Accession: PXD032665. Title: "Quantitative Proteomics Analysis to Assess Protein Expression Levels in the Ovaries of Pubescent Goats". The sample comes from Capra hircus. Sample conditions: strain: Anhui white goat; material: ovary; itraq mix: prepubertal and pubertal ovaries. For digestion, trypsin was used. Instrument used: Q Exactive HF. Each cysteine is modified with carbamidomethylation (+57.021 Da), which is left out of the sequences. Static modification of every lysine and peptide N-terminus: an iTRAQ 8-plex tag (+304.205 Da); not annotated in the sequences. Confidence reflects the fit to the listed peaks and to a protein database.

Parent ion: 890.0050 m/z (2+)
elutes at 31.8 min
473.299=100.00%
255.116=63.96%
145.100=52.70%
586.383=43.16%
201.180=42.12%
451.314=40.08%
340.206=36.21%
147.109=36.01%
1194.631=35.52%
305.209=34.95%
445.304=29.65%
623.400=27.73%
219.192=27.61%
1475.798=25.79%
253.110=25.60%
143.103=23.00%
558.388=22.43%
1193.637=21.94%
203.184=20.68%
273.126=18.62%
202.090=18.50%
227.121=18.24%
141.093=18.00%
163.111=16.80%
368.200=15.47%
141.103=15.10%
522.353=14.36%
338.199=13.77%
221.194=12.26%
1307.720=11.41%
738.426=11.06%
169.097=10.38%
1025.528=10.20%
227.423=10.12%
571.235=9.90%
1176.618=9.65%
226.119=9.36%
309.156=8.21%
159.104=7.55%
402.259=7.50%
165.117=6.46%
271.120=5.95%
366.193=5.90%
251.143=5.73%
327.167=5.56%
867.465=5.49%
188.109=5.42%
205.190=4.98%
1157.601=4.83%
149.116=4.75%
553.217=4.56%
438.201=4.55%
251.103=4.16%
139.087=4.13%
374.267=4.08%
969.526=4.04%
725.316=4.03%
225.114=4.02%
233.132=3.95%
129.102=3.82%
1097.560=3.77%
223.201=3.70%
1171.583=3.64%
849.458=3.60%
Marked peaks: 226.12 -> int PAG, 305.21 -> cleaved tag, 327.17 -> int PAGT, 374.27 -> a1, 402.26 -> b1, 445.30 -> a2, 451.31 -> y1, 473.30 -> b2, 522.35 -> y2, 558.39 -> a3, 571.24 -> int PAGTED, 586.38 -> b3, 623.40 -> y3, 738.43 -> y4, 849.46 -> y5-18, 867.47 -> y5, 1025.53 -> y7, 1193.64 -> y9
Interpretation: PALPAGTEDTAK - almost certain
Modifications: only the fixed ones
Formula: C64[13C]14H131N19[15N]2O25
Monoisotopic mass: 1778.0035 Da
Intensity explained: 37%
Residues whose order the peaks leave open: P4-A5, G6-T7